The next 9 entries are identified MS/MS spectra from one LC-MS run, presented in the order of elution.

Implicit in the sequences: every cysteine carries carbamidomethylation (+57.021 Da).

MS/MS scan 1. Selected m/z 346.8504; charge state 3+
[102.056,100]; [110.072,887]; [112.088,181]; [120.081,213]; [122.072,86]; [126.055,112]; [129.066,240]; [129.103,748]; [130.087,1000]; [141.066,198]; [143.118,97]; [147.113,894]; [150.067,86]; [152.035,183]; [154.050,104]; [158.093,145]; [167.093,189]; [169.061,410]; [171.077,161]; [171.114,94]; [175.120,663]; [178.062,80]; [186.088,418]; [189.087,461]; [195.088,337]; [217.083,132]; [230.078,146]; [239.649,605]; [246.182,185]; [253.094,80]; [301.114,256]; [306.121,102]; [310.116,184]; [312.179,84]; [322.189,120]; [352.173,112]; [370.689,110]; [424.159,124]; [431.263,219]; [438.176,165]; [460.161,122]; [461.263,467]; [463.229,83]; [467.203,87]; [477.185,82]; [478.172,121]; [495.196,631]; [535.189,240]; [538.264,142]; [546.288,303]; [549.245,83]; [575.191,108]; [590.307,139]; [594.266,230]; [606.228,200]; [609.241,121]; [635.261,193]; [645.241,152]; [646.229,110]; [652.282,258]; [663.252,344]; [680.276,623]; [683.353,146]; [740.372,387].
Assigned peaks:
147.113 → y1
246.182 → y2
431.263 → y4
546.288 → y5
683.353 → y6
740.372 → y7
370.689 → y7^2
463.229 → y9^2
171.114 → b2
129.103 → y1-H2O
130.087 → y1-NH3
143.118 → a2
301.114 → int. DNA
310.116 → int. GHD
424.159 → int. GHDN
438.176 → int. QGHD
110.072 → Imm-H
First choice: IGQGHDNAVK
Posterior probability: 99%
Other possibilities: none close
PTMs: none
Bonds covered: 8 of 9
Protein match: Protein RecA (recA, A0AA87NQ37)

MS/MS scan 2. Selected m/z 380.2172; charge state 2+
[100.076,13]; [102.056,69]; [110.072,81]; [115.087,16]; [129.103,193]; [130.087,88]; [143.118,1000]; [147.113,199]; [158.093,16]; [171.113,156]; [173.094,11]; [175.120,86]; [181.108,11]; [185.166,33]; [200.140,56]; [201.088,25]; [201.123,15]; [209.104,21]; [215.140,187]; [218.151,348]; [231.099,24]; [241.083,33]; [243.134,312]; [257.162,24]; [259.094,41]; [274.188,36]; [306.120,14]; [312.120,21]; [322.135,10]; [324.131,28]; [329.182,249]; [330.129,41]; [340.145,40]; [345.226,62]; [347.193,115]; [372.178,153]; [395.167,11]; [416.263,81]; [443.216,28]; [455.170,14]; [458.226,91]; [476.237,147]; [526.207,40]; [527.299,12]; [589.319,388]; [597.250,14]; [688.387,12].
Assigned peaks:
147.113 → y1
218.151 → y2
347.193 → y3
476.237 → y4
589.319 → y5
688.387 → y6
171.113 → b2
129.103 → y1-H2O
130.087 → y1-NH3
200.140 → y2-H2O
201.123 → y2-NH3
329.182 → y3-H2O
458.226 → y4-H2O
143.118 → a2
173.094 → int. EA-CO
201.088 → int. EA
215.140 → int. LE-CO
231.099 → int. EE-CO
241.083 → int. EE-H2O
243.134 → int. LE
259.094 → int. EE
312.120 → int. EEA-H2O
330.129 → int. EEA
372.178 → int. LEE
443.216 → int. LEEA
102.056 → Imm-E
First choice: AVLEEAK
Posterior probability: 99%
Other possibilities: none close
PTMs: none
Bonds covered: 6 of 6
Protein match: Acetyl-CoA C-acetyltransferase (HMPREF9195_01621, A0AA87TEM2)

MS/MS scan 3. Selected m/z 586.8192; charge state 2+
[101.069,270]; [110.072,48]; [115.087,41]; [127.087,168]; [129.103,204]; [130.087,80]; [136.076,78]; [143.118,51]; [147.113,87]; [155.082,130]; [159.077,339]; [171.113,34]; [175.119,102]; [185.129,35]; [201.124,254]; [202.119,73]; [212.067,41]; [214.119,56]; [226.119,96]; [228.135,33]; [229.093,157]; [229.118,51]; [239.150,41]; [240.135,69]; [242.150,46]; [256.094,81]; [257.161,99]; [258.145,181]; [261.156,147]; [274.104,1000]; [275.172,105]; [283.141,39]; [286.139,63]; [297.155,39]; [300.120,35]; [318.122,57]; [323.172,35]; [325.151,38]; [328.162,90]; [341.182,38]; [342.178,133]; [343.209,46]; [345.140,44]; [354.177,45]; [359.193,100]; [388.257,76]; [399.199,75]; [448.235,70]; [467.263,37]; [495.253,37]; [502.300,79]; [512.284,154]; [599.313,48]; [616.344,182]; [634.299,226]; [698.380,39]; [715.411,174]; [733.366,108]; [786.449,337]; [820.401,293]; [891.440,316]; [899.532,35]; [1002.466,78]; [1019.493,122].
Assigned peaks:
147.113 → y1
275.172 → y2
388.257 → y3
502.300 → y4
616.344 → y5
715.411 → y6
786.449 → y7
899.532 → y8
159.077 → b2
274.104 → b3
129.103 → y1-H2O
130.087 → y1-NH3
257.161 → y2-H2O
258.145 → y2-NH3
599.313 → y5-NH3
698.380 → y6-NH3
256.094 → b3-H2O
286.139 → int. GDI
328.162 → int. VNN
342.178 → int. NNL
399.199 → int. AVNN
First choice: TGDIAVNNLQK
Posterior probability: 99%
Other possibilities: none close
PTMs: none
Bonds covered: 9 of 10
Protein match: TFIIB-type zinc ribbon-containing protein (HMPREF9195_02069, A0AA87NPD7)
Probably mixed in: GPQASVGELCR/2 at m/z 587.29, with b2 155.082, y1 175.119, b3 283.141, b4 354.177, y3 448.235, y5 634.299, y6 733.366, y7 820.401, y8 891.440, y9 1019.493

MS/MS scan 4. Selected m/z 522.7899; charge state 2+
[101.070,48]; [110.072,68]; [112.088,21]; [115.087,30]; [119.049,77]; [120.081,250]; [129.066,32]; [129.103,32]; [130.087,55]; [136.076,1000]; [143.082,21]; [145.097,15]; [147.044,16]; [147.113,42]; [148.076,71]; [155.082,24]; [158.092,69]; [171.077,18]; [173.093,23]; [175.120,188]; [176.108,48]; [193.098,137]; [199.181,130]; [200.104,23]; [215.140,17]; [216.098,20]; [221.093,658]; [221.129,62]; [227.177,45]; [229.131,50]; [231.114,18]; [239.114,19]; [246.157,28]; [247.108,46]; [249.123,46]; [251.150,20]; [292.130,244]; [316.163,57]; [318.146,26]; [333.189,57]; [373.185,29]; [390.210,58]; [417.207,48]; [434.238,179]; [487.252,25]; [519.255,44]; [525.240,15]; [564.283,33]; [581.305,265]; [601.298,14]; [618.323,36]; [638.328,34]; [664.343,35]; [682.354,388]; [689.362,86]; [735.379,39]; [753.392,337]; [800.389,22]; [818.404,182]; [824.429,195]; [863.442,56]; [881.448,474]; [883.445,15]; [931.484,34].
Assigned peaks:
175.120 → y1
390.210 → y3
519.255 → y4
618.323 → y5
689.362 → y6
818.404 → y7
931.484 → y8
227.177 → b2
158.092 → y1-NH3
373.185 → y3-NH3
601.298 → y5-NH3
800.389 → y7-H2O
199.181 → a2
101.070 → Imm-Q
112.088 → Imm-R-NH3
First choice: ILEAVESQR
Posterior probability: 90%
Other possibilities: none close
PTMs: none
Bonds covered: 7 of 8
Protein match: Signal peptidase I (HMPREF9195_00107, A0AA87NSA9)
Probably mixed in: YGAATFTSAR/2 at m/z 522.76, with b2 221.093, y2 246.157, b3 292.130, y3 333.189, y4 434.238, y5 581.305, y6 682.354, y7 753.392, y8 824.429, y9 881.448

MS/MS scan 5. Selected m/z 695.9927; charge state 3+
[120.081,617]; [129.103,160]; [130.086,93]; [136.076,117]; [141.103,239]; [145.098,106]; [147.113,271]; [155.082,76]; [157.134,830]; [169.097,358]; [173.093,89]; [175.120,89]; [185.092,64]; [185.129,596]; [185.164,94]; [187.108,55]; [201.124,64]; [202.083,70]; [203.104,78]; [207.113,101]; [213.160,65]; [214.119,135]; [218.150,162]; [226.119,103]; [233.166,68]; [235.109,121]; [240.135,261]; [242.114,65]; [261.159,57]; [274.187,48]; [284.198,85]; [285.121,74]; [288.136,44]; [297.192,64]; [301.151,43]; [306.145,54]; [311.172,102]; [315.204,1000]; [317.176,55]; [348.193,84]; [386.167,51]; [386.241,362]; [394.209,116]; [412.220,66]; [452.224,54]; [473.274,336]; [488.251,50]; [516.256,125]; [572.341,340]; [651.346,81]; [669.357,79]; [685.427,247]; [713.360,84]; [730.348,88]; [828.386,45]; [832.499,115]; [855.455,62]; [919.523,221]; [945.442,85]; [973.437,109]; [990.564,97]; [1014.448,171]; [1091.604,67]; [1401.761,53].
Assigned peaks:
175.120 → y1
274.187 → y2
713.360 → y5
828.386 → y6
1014.448 → y8
516.256 → b4
730.348 → b6
973.437 → b8
945.442 → a8
120.081 → Imm-F
136.076 → Imm-Y
First choice: RFPDVDNEVGEDYFEVR
Posterior probability: 90%
Other possibilities: none close
PTMs: none
Bonds covered: 8 of 16
Protein match: Ribose/galactose/methyl galactoside import ATP-binding protein (HMPREF9195_01200, A0AA87NM07)
Probably mixed in: AIVNSTTPAAATASFIVSAPAK/3 at m/z 696.72, with y1 147.113, b2 185.129, y2 218.150, b3 284.198, y3 315.204, y4 386.241, y5 473.274, y6 572.341, y7 685.427, b9 855.455, y9 919.523, y10 990.564, y11 1091.604

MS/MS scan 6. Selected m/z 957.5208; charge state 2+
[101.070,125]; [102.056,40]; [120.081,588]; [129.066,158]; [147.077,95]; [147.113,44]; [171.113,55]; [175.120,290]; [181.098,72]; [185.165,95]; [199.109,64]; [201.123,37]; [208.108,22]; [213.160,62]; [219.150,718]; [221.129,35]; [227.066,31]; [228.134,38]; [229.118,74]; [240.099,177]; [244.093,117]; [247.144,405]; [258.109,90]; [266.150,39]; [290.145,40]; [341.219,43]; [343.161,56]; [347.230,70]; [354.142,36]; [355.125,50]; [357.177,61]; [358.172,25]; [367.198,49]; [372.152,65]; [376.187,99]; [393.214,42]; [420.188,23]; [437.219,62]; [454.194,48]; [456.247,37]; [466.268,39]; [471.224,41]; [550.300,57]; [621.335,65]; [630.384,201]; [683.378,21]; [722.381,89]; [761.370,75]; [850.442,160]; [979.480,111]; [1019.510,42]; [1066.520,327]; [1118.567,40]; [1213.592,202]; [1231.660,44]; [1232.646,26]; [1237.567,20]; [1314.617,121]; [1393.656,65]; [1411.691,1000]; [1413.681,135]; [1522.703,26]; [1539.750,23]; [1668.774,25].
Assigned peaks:
147.113 → y1
347.230 → y3
630.384 → y6
1019.510 → y9
1231.660 → y11
213.160 → b2
341.219 → b3
456.247 → b4
683.378 → b6
185.165 → a2
101.070 → Imm-Q
102.056 → Imm-E
First choice: LVQDQVLVEEMPSVTVK
Posterior probability: 90%
Other possibilities: none close
PTMs: none
Bonds covered: 8 of 16
Protein match: HAMP domain-containing protein (HMPREF9195_01860, A0AA87TEF3)
Probably mixed in: FVEQPTFSEQTALFDR/2 at m/z 957.97, with y1 175.120, b2 247.144, y2 290.145, b3 376.187, y3 437.219, y4 550.300, y5 621.335, y6 722.381, y7 850.442, y8 979.480, y9 1066.520, y10 1213.592, y12 1411.691, y13 1539.750

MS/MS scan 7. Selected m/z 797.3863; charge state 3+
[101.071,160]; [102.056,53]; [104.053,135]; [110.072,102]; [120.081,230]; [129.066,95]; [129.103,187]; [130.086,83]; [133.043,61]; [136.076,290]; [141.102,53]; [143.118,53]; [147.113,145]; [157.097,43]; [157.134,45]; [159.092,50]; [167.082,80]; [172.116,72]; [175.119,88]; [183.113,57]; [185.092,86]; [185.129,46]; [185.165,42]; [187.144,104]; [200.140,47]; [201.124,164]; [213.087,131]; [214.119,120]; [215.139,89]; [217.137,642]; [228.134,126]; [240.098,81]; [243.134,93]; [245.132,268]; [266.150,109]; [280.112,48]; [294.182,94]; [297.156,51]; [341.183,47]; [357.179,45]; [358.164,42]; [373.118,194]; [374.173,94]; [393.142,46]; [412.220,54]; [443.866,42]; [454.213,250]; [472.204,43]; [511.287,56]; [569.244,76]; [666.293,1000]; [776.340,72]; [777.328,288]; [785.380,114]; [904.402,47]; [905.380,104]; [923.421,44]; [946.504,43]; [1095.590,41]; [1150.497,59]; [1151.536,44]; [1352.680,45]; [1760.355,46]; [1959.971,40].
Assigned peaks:
147.113 → y1
294.182 → y2
454.213 → y3
569.244 → y4
666.293 → y5
245.132 → b2
374.173 → b3
785.380 → b8
129.103 → y1-H2O
130.086 → y1-NH3
776.340 → y6-H2O
777.328 → y6-NH3
904.402 → y7-H2O
905.380 → y7-NH3
217.137 → a2
129.066 → int. GA
157.097 → int. VG
167.082 → int. PS-H2O
185.092 → int. PS
200.140 → int. NL-CO
213.087 → int. PD
214.119 → int. VN
215.139 → int. LE-CO
228.134 → int. NL
243.134 → int. LE
341.183 → int. PSVG
357.179 → int. NLE
358.164 → int. LED
373.118 → int. PDC
412.220 → int. PSVGA
472.204 → int. NLED
511.287 → int. PSVGAV
101.071 → Imm-Q
102.056 → Imm-E
104.053 → Imm-M
120.081 → Imm-F
133.043 → Imm-C(cam)
First choice: MLEPSVGAVNLEDIQQPDCFK
Posterior probability: 90%
Other possibilities: none close
PTMs: only the fixed ones
Bonds covered: 8 of 20

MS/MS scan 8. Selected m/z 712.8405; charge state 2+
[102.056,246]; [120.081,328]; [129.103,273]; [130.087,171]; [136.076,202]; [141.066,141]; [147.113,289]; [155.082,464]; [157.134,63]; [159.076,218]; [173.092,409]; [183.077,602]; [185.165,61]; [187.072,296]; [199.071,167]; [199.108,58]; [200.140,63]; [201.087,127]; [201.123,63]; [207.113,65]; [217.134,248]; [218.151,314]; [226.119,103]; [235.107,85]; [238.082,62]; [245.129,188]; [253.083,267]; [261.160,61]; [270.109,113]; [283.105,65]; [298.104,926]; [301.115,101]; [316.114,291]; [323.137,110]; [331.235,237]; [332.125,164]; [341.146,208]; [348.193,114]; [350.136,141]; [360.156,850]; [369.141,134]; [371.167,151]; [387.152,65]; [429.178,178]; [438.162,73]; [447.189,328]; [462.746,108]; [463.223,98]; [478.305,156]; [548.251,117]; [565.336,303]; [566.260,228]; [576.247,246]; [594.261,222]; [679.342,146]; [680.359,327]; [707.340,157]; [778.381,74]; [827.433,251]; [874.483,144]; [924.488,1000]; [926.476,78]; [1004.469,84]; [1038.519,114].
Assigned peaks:
147.113 → y1
218.151 → y2
331.235 → y3
478.305 → y4
565.336 → y5
680.359 → y6
827.433 → y7
924.488 → y8
462.746 → y8^2
1038.519 → y9
201.087 → b2
316.114 → b3
387.152 → b4
129.103 → y1-H2O
130.087 → y1-NH3
200.140 → y2-H2O
201.123 → y2-NH3
183.077 → b2-H2O
298.104 → b3-H2O
369.141 → b4-H2O
102.056 → a1
173.092 → a2
159.076 → int. AD-CO
187.072 → int. AD
207.113 → int. SF-CO
217.134 → int. PF-CO
235.107 → int. SF
245.129 → int. PF
261.160 → int. FL
301.115 → int. DAN
332.125 → int. FDS-H2O
348.193 → int. SFL
350.136 → int. FDS
360.156 → int. PFD
447.189 → int. PFDS
463.223 → int. DSFL
594.261 → int. PFDSF
707.340 → int. PFDSFL
120.081 → Imm-F
First choice: EADANPFDSFLAK
Posterior probability: 99%
Other possibilities: none close
PTMs: none
Bonds covered: 11 of 12
Protein match: Flagellar protein (HMPREF9195_01570, A0AA87NQB6)

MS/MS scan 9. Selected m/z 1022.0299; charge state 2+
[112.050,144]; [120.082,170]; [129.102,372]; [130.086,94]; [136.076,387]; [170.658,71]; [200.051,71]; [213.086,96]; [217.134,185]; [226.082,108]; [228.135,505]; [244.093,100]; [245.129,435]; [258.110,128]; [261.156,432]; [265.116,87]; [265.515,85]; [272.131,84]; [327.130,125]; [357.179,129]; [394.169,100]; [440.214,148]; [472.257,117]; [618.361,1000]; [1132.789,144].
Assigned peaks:
261.156 → y2
618.361 → y5
228.135 → b2
357.179 → b3
129.102 → y1-H2O
130.086 → y1-NH3
440.214 → b4-H2O
217.134 → int. FP-CO
226.082 → int. NE-H2O
244.093 → int. NE
245.129 → int. FP
258.110 → int. QE
265.116 → int. TY
472.257 → int. PFLN
120.082 → Imm-F
136.076 → Imm-Y
First choice: LNETYSLTVQEFPFLNK
Posterior probability: 90%
Other possibilities: none close
PTMs: none
Bonds covered: 4 of 16
Protein match: Peptidase T (HMPREF9195_00208, A0AA87NU30)

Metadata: Sample conditions: material: cell pellet. Proteolysis: trypsin. Data were collected on Q Exactive.